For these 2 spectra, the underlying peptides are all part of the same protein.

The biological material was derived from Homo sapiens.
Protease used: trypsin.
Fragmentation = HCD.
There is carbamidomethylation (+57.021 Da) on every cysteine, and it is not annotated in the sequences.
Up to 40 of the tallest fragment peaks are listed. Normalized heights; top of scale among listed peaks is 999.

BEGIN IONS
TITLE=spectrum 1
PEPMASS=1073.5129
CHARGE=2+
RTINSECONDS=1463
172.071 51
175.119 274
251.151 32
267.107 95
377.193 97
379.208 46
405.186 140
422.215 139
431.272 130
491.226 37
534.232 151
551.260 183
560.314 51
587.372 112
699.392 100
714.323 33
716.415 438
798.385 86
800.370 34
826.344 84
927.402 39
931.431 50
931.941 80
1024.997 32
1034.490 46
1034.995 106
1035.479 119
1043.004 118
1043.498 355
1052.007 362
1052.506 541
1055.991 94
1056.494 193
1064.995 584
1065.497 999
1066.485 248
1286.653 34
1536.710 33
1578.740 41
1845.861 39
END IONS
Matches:
#1 [+43.0058]-QLHEYETELEDERKQR, probability 0.99
Identified fragments:
172.071: b1
175.119: y1
251.151: internal LH
267.107: internal HE
405.186: b3-17
422.215: b3
431.272: y3
534.232: b4-17
551.260: b4
587.372: y4
699.392: y5-17
714.323: b5
716.415: y5
798.385: y12^2
826.344: b6-17
931.431: y14^2
931.941: y14^2 M+1
1064.995: precursor-17^2
1065.497: precursor-17^2 M+1
1578.740: y12-17

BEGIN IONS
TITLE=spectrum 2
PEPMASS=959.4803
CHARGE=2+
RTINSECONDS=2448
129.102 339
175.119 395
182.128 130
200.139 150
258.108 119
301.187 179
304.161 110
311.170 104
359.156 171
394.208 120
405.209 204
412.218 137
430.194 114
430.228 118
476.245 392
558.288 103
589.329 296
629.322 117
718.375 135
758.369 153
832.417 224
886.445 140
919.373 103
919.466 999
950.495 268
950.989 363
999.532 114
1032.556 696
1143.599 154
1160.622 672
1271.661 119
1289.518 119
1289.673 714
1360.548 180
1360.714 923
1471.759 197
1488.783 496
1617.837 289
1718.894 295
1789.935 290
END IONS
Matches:
#1 KATQ[+0.9840]QAEQLSNELATER, probability 0.95
Identified fragments:
175.119: y1
182.128: b2-18
200.139: b2
301.187: b3
304.161: y2
359.156: internal TQ[+0.9840]Q
405.209: y3
412.218: b4-18
430.194: internal ATQ[+0.9840]Q
430.228: b4
476.245: y4
558.288: b5
589.329: y5
629.322: b6
718.375: y6
758.369: b7
832.417: y7

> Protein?
Myosin-11 (MYH11, P35749).